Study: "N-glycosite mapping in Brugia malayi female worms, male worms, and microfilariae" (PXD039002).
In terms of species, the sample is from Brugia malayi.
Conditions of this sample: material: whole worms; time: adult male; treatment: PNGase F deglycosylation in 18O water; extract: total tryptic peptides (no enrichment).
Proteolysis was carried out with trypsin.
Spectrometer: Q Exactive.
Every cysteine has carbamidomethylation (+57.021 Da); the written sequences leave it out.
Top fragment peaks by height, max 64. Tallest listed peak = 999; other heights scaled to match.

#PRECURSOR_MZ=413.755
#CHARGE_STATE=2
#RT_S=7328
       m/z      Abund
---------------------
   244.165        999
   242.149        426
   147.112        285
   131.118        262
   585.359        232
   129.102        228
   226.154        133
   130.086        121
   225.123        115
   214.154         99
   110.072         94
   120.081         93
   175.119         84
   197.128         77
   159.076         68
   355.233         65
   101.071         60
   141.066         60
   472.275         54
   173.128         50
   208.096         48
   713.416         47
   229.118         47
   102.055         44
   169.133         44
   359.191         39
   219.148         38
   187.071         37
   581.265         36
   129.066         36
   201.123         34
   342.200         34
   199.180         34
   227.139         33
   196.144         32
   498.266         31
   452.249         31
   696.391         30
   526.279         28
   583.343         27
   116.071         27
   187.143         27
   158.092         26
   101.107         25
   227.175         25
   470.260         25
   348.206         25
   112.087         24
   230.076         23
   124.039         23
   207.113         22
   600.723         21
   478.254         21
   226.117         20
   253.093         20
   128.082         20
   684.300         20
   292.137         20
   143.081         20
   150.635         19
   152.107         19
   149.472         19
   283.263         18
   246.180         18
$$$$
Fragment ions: 147.11 is y1, 244.17 is y2, 359.19 is y3, 472.28 is y4, 585.36 is y5, 713.42 is y6, 242.15 is b2, 355.23 is b3, 583.34 is b5, 129.10 is y1-H2O, 130.09 is y1-NH3, 226.15 is y2-H2O, 227.14 is y2-NH3, 696.39 is y6-NH3, 348.21 is y6-H2O 2+, 225.12 is b2-NH3, 214.15 is a2, 199.18 is internal II-CO, 201.12 is internal ID-CO, 227.18 is internal II, 229.12 is internal ID, 342.20 is internal IID, 470.26 is internal QIID, 101.07 is immonium Q, 101.11 is immonium K
Sequence: LQIIDPK - very high
Modified residues: none; Order taken from the database: none